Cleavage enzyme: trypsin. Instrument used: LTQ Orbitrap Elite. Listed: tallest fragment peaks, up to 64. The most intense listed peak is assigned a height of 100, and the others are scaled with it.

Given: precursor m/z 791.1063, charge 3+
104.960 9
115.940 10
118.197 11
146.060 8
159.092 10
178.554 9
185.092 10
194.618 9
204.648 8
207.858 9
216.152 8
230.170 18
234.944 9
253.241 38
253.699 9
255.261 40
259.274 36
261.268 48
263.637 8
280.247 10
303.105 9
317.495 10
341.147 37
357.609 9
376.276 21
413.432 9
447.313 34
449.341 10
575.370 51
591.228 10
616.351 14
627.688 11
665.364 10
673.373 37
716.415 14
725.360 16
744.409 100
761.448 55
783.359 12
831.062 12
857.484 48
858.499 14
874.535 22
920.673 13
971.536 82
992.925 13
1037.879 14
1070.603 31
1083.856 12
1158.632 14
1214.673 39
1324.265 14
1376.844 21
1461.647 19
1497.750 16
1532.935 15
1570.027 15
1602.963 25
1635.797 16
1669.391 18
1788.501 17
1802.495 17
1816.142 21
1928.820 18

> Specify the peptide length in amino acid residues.
Residues: 18.

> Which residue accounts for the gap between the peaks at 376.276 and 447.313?
It works out to 71.037, which fits alanine (A) (residue mass 71.037).

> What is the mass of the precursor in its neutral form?
Taking the proton mass 1.00728 off the m/z and then multiplying by 3 gives 2370.297 Da.

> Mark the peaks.
744.409 b6; 971.536 b8; 761.448 y4; 575.370 y3; 1214.673 y8; 341.147 PDQ internal; 673.373 b5; 447.313 y2; 1070.603 b9; 874.535 y5; 376.276 y1; 230.170 intact tag; 716.415 a6; 616.351 b4; 159.092 immonium W; 185.092 SP internal

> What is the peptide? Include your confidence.
[+229.1629]-GDTLGALNVSPDQLWQAK[+229.1629], 0.99

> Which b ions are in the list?
b4, b5, b6, b8 and b9.